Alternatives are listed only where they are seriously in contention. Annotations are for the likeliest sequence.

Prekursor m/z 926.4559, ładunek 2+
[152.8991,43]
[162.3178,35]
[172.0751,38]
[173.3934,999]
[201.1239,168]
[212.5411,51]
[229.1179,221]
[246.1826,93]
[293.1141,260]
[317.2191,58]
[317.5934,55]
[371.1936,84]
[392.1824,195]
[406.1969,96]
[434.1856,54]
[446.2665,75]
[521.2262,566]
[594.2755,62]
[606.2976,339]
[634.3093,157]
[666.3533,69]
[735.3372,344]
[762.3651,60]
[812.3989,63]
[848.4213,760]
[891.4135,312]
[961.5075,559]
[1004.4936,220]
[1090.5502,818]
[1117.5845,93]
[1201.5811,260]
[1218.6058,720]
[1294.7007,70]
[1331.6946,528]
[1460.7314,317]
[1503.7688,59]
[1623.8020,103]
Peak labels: {"y2": 246.1826, "y3": 317.2191, "y4": 446.2665, "y5": 606.2976, "y6": 735.3372, "y7": 848.4213, "y8": 961.5075, "y9": 1090.5502, "y10": 1218.6058, "y11": 1331.6946, "y11 2+": 666.3533, "y12": 1460.7314, "y13": 1623.8020, "y13 2+": 812.3989, "b2": 229.1179, "b3": 392.1824, "b4": 521.2262, "b5": 634.3093, "b6": 762.3651, "b7": 891.4135, "b8": 1004.4936, "b9": 1117.5845, "y10-NH3": 1201.5811, "a2": 201.1239, "internal YE": 293.1141, "internal ELQ": 371.1936, "internal IYE": 406.1969}
Matches:
* DIYELQEILEC[Carbamidomethyl]EAVK [near certain, 99%]
Calculated mass: 1850.8972 Da; Share of listed intensity explained: 84%; Protein match: HTH-type transcriptional regulator McbR (mcbR3, A0A0D8FU66); Location: 104-118; Taxon: Ferrimicrobium acidiphilum; Order not shown by the fragments: D1-I2, V14-K15

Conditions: Species of origin: Ferrimicrobium acidiphilum DSM 19497. Recorded for this sample: run type: fraction series; strain: DSM 19497; material: cells; fraction: basic reverse phase fraction 07. Peptides were generated by digestion with trypsin. The peptide ions were fragmented by HCD; the mass spectrometer was Orbitrap Fusion.